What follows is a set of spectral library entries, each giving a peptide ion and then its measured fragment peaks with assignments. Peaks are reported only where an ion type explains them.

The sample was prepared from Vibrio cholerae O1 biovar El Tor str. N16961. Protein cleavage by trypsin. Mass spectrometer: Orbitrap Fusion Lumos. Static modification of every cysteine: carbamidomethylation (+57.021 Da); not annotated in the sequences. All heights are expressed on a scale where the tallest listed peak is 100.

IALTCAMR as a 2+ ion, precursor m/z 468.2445
157.134 46 a2
158.093 6 y1-NH3
175.119 38 y1
185.129 48 b2
187.144 11 int. LT-CO
215.140 11 int. LT
367.178 6 y6-H2O++
377.199 10 y3
537.227 33 y4
638.275 73 y5
751.360 100 y6
804.386 7 y7-H2O
822.397 81 y7
Confidence: 99%

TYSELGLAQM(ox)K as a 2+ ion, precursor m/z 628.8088
101.071 8 Imm-Q
129.103 8 y1-H2O
130.086 3 y1-NH3
136.076 14 Imm-Y
147.113 6 y1
189.087 10 int. SE-CO
199.071 13 int. SE-H2O
200.103 5 int. AQ
217.082 13 int. SE
237.124 100 a2
265.118 20 b2
294.148 9 y2
334.141 7 b3-H2O
352.151 4 b3
358.208 4 y3-CH4SO
404.197 6 y3-H2O
405.179 4 y3-NH3
422.207 4 y3
429.248 7 y4-CH4SO
463.183 6 b4-H2O
481.189 4 b4
493.245 14 y4
599.353 18 y6-CH4SO
606.334 5 y5
620.308 4 precursor-NH3++
663.349 29 y6
776.434 16 y7
905.482 5 y8
928.510 28 y9-CH4SO
992.510 31 y9
Confidence: 90%

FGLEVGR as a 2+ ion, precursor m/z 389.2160
102.055 2 Imm-E
112.087 2 Imm-R-NH3
120.081 100 Imm-F
143.118 5 int. GL-CO
158.093 4 y1-NH3
171.113 4 int. GL
175.119 16 y1
177.102 12 a2
205.097 17 b2
215.114 6 y2-NH3
215.139 7 int. LE-CO
232.141 8 y2
243.134 5 int. LE
300.156 5 int. GLE
314.183 5 y3-NH3
318.182 2 b3
331.209 30 y3
442.241 7 y4-H2O
460.252 38 y4
573.336 27 y5
612.345 2 y6-H2O
613.331 2 y6-NH3
630.357 77 y6
Confidence: 99%

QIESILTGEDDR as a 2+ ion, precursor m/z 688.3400
101.071 11 a1
102.055 12 Imm-E
173.128 15 int. SI-CO
175.119 45 y1
197.129 63 int. LT-H2O
199.071 14 int. ES-H2O
201.123 13 int. SI
214.155 52 a2
215.139 16 int. LT
217.081 7 int. ES
224.140 17 b2-H2O
225.124 19 b2-NH3
242.150 18 b2
243.134 7 int. IE
290.146 36 y2
353.182 13 b3-H2O
354.168 16 b3-NH3
405.175 8 y3
440.214 14 b4-H2O
441.197 14 b4-NH3
553.299 8 b5-H2O
591.238 35 y5
679.336 41 precursor-H2O++
692.284 65 y6
787.360 7 y7-H2O
805.369 100 y7
918.454 25 y8
1005.484 47 y9
1116.520 12 y10-H2O
1134.529 81 y10
Confidence: 99%